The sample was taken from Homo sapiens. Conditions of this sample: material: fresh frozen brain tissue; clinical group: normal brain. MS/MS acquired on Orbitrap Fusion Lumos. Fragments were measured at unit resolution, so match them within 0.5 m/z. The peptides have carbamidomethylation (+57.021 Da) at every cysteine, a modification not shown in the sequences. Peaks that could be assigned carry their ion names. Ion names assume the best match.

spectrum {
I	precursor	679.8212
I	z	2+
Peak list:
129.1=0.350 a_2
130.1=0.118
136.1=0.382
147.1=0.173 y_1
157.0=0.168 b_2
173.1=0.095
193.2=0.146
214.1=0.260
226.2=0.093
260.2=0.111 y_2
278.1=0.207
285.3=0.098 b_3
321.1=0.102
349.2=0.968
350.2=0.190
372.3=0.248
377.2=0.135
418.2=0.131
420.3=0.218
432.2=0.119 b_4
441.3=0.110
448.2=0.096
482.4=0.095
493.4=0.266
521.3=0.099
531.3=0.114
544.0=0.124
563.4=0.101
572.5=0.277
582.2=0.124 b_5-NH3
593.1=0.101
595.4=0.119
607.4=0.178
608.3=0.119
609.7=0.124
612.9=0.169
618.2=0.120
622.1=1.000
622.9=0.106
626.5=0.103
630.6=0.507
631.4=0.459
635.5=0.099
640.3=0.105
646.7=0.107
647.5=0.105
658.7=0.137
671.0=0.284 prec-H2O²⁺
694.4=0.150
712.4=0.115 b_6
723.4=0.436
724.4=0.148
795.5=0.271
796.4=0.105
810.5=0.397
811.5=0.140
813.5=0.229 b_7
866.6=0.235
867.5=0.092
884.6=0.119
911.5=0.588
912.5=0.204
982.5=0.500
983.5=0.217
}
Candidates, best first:
1. VGQFS(+79.97)ITDGNIK | very likely, 90%
2. VGQFSIT(+79.97)DGNIK | long shot, 5%
Elemental formula: C56H92N15O22P
Calculated monoisotopic mass: 1357.6279 Da
Precursor mass error: -0.0 ppm
Explained intensity: 13%
Bonds covered: 7 of 11